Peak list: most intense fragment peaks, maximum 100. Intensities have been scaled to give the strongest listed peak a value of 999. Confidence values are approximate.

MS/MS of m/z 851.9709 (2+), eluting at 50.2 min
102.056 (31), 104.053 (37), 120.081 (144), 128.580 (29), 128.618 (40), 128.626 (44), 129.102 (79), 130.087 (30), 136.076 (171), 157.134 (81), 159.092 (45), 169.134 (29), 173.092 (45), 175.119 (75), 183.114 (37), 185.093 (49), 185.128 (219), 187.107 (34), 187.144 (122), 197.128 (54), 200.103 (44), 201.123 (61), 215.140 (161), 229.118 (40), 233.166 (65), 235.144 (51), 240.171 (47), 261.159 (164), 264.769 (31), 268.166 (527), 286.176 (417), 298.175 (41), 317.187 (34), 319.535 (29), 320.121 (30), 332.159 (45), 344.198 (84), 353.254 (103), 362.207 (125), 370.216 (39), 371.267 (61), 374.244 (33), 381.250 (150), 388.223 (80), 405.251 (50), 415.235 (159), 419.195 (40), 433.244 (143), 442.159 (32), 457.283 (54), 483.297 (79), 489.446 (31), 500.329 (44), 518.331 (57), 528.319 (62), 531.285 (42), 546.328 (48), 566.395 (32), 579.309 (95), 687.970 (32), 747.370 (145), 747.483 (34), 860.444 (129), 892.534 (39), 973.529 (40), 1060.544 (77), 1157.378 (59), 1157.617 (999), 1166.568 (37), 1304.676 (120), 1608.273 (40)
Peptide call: LATLFPSLISEENLR - confident
Modifications: none | Chemical formula: C77H127N19O24 | Calculated mass: 1701.9301 Da | Protein match: Multiple inositol polyphosphate phosphatase 1 (LOC106578953, A0A1S3NE73) | Organism: Salmo salar | Stretches of unproven order: L1-A2, P6-S7, S10-E11, E12-L14
Ions assigned:
Imm-E 102.06
Imm-F 120.08
a2 157.13
internal AT 173.09
y1 175.12
internal SL-H2O 183.11
internal PS 185.09
b2 185.13
internal TL-CO 187.14
internal TL-H2O 197.13
internal SL 201.12
internal TL 215.14
internal LF-CO 233.17
internal LF 261.16
b3-H2O 268.17
b3 286.18
internal PSL 298.18
internal FPS 332.16
internal TLF-H2O 344.20
internal TLF 362.21
b4-H2O 381.25
internal ATLF 433.24
a5 518.33
b5-H2O 528.32
y4 531.29
b5 546.33
y10^2 579.31
y6 747.37
y7 860.44
y8 973.53
y10 1157.62
y11 1304.68

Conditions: The sample derives from Salmo salar. Serum diluted in Tris/SDS buffer, reduced with DTT, FASP clean-up, iodoacetamide alkylation, trypsin digestion, C18 StageTip desalting; 60 min C18 nanoLC gradient, Q Exactive data-dependent top-12 HCD, label-free. Conditions of this sample: material: blood serum. Enzyme: trypsin. Run on Q Exactive, fragmented with HCD.